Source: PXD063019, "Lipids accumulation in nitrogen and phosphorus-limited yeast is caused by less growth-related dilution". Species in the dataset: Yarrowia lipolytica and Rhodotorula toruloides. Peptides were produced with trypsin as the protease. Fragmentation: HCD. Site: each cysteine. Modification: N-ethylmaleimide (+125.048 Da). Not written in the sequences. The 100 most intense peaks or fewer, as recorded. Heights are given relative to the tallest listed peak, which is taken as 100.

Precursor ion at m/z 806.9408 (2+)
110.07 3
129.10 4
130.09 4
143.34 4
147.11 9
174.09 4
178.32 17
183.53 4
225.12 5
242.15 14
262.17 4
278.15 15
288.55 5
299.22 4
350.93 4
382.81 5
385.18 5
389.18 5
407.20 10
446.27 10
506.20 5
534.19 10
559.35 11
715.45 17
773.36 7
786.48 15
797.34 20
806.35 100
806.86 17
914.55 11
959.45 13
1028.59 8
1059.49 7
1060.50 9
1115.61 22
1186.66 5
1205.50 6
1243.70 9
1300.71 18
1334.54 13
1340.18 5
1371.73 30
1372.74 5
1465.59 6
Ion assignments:
y4+ 446.27
y5+ +L 559.35
y7+ +GV 715.45
y8+ +A 786.48
y10+ +GA 914.55
y11+ +N 1028.59
y12+ +S 1115.61
y13+ +A 1186.66
y14+ +G 1243.70
y15+ +G 1300.71
y16+ +A 1371.73
b2+ +LQ 242.15
b2-NH3+ 225.12
y16+ M+1 1372.74
Sequences that fit:
#1 LQAGGASNGAAGVLGLTR | near certain, 99%
Modifications: none | Error: -1.4 ppm | Bond coverage: 11 of 17 | Neutral mass: 1611.867 Da